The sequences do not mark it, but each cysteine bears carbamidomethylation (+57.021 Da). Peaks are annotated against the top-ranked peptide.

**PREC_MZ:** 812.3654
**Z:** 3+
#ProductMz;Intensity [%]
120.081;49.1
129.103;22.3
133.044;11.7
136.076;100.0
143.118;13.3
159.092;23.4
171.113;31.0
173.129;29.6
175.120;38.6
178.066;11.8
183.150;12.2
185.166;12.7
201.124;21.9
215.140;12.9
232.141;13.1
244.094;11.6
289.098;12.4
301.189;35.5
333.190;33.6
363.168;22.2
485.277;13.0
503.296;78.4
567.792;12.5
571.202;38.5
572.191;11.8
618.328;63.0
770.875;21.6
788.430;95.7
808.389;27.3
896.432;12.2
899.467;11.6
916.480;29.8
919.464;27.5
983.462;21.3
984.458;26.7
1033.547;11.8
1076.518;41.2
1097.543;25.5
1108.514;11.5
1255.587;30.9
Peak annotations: 136.076 [imm(Y)], 120.081 [imm(F)], 571.202 [b6-H2O], 301.189 [y3], 1255.587 [y11], 808.389 [y8], 159.092 [imm(W)], 129.103 [y1-H2O], 485.277 [y5], 133.044 [imm(C(cam))], 244.094 [b3], 1108.514 [y10]
Ranked matches:
1. EGGCNAIESYVFWNGHEPSPGK, probability 90%
Mods: only the fixed ones; Molecular formula: C107H151N29O35S; Monoisotopic mass: 2434.0648 Da; Precursor error: +3.9 ppm; Explained intensity: 33%; Bonds covered: 6 of 21; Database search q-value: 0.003

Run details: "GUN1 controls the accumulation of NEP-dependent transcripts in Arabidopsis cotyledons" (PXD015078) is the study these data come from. This sample is of Arabidopsis thaliana origin. Sample details: strain: Col-0; genotype: wild type; material: seedlings (cotyledons); treatment: lincomycin; time: 6 days after sowing; extract: soluble protein fraction. The proteins had been digested by trypsin. Acquired on Q Exactive.